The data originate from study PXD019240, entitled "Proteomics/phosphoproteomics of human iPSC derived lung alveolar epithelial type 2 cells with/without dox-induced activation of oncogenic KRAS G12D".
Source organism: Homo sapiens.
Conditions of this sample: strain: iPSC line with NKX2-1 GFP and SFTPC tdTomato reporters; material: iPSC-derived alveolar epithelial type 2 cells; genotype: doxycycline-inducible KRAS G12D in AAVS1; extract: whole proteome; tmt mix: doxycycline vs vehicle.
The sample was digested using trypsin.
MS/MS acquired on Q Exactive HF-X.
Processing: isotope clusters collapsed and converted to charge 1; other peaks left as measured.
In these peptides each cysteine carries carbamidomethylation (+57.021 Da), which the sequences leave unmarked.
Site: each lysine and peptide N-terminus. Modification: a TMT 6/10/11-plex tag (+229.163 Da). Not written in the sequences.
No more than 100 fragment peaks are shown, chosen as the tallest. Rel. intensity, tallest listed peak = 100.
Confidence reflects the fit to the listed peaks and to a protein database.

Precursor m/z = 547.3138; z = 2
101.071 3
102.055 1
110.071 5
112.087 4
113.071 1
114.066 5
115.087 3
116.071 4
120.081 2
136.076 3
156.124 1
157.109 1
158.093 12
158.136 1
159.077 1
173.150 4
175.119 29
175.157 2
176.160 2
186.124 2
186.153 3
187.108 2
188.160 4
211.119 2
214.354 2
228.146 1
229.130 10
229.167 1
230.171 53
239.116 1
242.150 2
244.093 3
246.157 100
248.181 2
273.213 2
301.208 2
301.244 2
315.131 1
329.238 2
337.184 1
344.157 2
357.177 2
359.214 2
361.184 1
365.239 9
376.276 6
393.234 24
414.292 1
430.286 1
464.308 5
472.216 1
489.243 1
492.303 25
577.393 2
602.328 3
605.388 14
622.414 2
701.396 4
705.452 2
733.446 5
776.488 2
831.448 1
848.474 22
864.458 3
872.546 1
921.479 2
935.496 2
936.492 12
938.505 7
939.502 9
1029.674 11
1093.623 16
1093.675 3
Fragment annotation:
175.119 → y1 +R
246.157 → y2 +A
361.184 → y3 +D
489.243 → y4 +Q
602.328 → y5 +L
701.396 → y6 +V
393.234 → b1 +Y
492.303 → b2 +V
605.388 → b3 +L
733.446 → b4 +Q
848.474 → b5 +D
157.109 → y1-H2O
158.093 → y1-NH3
228.146 → y2-H2O
229.130 → y2-NH3
344.157 → y3-NH3
472.216 → y4-NH3
831.448 → b5-NH3
365.239 → a1
464.308 → a2
577.393 → a3
705.452 → a4
1093.623 → p
242.150 → int. LQ
244.093 → int. QD
315.131 → int. QDA
357.177 → int. LQD
101.071 → Q immonium
112.087 → R-NH3 immonium
136.076 → Y immonium
230.171 → tag ion
Candidate peptides:
#1 YVLQDAR 99%
Modified residues: only the fixed ones
Chemical formula: C46[13C]4H81N12[15N]O14
Error: -0.0 ppm
Share of listed intensity explained: 75%
Protein match: YTH domain-containing protein 1 (YTHDC1, Q96MU7)
Position in protein: 350-356